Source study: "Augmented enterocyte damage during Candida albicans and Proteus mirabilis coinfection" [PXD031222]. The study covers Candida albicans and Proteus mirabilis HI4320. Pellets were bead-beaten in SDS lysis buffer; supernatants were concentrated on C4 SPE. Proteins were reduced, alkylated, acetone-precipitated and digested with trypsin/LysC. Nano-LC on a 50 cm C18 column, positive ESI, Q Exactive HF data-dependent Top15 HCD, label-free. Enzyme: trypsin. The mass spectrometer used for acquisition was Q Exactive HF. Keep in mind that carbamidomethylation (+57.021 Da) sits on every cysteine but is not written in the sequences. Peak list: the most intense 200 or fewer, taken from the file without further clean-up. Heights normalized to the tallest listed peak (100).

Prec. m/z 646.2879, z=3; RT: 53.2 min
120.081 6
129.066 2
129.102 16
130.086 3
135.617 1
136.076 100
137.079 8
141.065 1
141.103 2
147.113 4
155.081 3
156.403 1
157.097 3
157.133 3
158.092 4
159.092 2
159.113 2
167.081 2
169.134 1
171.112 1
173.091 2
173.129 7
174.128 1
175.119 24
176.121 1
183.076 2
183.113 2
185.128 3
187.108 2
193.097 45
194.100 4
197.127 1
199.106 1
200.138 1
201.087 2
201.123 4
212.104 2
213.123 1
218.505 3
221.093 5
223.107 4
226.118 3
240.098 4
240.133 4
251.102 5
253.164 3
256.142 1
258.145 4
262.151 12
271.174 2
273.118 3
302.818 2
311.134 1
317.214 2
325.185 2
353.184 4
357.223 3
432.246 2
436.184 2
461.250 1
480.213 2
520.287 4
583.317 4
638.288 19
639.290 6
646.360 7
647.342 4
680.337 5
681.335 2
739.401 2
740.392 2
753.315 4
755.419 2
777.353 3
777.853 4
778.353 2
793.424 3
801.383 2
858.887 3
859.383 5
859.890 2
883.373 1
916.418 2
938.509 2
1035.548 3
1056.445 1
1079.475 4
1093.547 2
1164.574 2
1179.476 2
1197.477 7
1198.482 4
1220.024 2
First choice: GYYSIRPSMEDGQYDR (90%)
Formula: C83H121N23O29S
Error: -0.1 ppm
Share of listed intensity explained: 62%
Backbone bonds with an ion: 6 of 15
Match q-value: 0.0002
Protein: Copper homeostasis lipoprotein (cutF, B4F250)
Protein positions: 186-201
Stretches of unproven order: G1-Y2, S4-R6, P7-E10, G12-D15
Matched peaks:
imm Y 136.076
imm Y M+1 137.079
y1-NH3 158.092
int. SI-CO 173.129
y1 175.119
y1 M+1 176.121
int. SI-H2O 183.113
a2 193.097
a2 M+1 194.100
int. SI 201.123
b2 221.093
int. YS-CO 223.107
int. YS 251.102
y2-NH3 273.118
y5-NH3²⁺ 311.134
int. SIR 357.223
y3-NH3 436.184
int. YSIR 520.287
y5 638.288
y5 M+1 639.290
y6 753.315
y13²⁺ 777.353
y13²⁺ M+1 777.853
y13²⁺ M+2 778.353
y14²⁺ 858.887
y14²⁺ M+1 859.383
y14²⁺ M+2 859.890
y10-H2O 1179.476
y10 1197.477
y10 M+1 1198.482